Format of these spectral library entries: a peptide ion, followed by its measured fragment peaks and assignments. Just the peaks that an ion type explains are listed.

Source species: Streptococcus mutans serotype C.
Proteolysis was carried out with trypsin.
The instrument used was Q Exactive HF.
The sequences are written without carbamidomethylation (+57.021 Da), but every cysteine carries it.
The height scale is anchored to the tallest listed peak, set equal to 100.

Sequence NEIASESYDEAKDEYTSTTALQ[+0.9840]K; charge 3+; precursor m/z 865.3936
216.097 66 a2
226.082 31 b2-H2O
244.092 100 b2
258.145 7 y2-H2O
276.156 7 y2
340.148 8 b3-NH3
357.176 58 b3
389.240 18 y3
460.278 8 y4
662.365 7 y6
749.392 16 y7
850.448 23 y8
1013.504 8 y9
1083.974 21 y19^2+
1119.500 32 y20^2+
1142.556 10 y10
1176.032 19 y21^2+
1257.567 27 y11
1385.679 15 y12
1456.710 10 y13
1700.773 9 y15
Assignment confidence: very strong, 99%